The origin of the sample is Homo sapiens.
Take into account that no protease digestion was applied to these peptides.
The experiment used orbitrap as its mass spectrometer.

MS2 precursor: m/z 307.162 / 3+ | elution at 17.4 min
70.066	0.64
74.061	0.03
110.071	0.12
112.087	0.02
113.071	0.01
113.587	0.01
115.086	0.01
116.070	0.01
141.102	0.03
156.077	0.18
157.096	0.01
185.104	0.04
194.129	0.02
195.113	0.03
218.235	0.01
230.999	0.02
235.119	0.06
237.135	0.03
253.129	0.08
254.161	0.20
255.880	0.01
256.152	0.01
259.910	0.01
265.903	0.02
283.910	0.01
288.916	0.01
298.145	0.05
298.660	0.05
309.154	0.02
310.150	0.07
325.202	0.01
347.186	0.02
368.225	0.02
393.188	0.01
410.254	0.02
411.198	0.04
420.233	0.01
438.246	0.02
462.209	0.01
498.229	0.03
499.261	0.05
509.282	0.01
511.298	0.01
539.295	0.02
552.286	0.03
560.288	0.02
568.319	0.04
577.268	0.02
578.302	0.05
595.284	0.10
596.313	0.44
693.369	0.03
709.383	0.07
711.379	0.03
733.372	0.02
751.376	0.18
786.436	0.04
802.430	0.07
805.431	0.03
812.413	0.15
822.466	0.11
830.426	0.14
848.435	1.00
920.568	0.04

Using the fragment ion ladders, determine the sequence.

The precursor ion at m/z 307.162 carries charge 3+, so its neutral mass is 918.464 Da.

Series: y; read from: C-terminus; start: water plus a proton (19.018):
y1 156.077: +137.059 = H
y2 253.129: +97.052 = P
y3 310.150: +57.021 = G
y4 411.198: +101.048 = T
y5 498.229: +87.031 = S
y6 595.284: +97.055 = P
y7 751.376: +156.092 = R
y8 848.435: +97.059 = P
Whole peptide (MH+) minus the last y ion: 71.04 = A

Answer: the peptide is APRPSTGPH, with calculated mass 918.467 Da.

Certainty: confident, 99%
Matched peaks: 156.077: y1, 253.129: y2, 310.150: y3, 411.198: y4, 498.229: y5, 595.284: y6, 298.145: y6^2, 751.376: y7, 848.435: y8, 509.282: b5, 235.119: y2-H2O, 393.188: y4-H2O, 577.268: y6-H2O, 733.372: y7-H2O, 830.426: y8-H2O, 141.102: a2, 254.161: int PR, 438.246: int PRPS, 539.295: int PRPST, 596.313: int PRPSTG, 70.066: imm(P), 74.061: imm(T), 110.071: imm(H), 112.087: imm(R-NH3)